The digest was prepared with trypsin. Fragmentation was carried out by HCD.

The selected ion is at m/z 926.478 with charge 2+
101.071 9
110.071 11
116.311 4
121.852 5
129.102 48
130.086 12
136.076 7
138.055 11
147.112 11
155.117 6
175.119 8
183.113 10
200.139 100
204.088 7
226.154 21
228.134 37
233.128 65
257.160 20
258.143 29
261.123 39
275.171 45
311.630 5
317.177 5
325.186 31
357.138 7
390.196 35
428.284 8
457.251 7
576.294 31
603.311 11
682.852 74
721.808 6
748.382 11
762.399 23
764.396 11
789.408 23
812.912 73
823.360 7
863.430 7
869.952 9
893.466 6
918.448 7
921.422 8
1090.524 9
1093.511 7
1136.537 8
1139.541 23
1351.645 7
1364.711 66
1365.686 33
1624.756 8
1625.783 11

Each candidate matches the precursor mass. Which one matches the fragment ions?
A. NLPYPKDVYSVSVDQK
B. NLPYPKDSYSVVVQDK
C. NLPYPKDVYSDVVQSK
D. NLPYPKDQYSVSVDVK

NLPYPKDVYSVSVDQK, choice A.

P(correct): 99%
Annotated peaks: y1 (147.112), y2 (275.171), y3 (390.196), y5 (576.294), y7 (762.399), y10 (1139.541), y12 (1364.711), y12^2 (682.852), y13^2 (764.396), y14^2 (812.912), b2 (228.134), b3 (325.186), b14^2 (789.408), y1-H2O (129.102), y1-NH3 (130.086), y2-H2O (257.160), y2-NH3 (258.143), a2 (200.139), internal PK (226.154), internal PY-CO (233.128), internal PY (261.123), internal PKDVY (603.311), imm. Q (101.071), imm. Y (136.076)